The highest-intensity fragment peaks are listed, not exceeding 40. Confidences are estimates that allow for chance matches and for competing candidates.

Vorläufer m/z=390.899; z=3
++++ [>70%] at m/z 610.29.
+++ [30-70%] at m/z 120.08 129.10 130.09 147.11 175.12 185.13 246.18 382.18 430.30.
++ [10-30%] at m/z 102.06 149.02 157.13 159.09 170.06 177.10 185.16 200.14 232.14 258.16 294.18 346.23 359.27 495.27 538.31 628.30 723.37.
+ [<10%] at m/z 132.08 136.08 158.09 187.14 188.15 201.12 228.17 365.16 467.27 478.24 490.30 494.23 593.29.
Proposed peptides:
1. ENRLDIALVK 0.99
Elemental formula: C51H91N15O16 | Calculated mass: 1169.6768 Da | Intensity explained: 57% | Bonds covered: 5 of 9 | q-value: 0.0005 | Source protein: ATP phosphoribosyltransferase (his-2, Q7SDF1) | Protein's organism: Neurospora crassa
Annotated peaks: y1 +K (147.11), y2 +V (246.18), y3 +L (359.27), y4 +A (430.30), b5 (628.30), y1-H2O (129.10), y1-NH3 (130.09), y2-H2O (228.17), b3-H2O (382.18), b4-H2O (495.27), b5-H2O (610.29), b6-H2O (723.37), a1 (102.06), IA-CO internal (157.13), IA internal (185.13)

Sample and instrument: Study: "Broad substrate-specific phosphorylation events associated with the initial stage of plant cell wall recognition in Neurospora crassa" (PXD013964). Taxon: Neurospora crassa. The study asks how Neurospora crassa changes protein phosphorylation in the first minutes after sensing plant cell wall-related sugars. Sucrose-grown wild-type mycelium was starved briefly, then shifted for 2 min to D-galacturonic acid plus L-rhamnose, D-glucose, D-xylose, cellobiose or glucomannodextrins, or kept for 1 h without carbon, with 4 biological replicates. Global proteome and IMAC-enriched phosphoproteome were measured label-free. Recorded for this sample: strain: FGSC 2489; genotype: wild type; medium: Vogel's salts, pre-grown on 2% sucrose; treatment: glucomannodextrins; dose: 2 mM; time: 2 minute. The proteins were cleaved with trypsin. MS instrument: Q Exactive.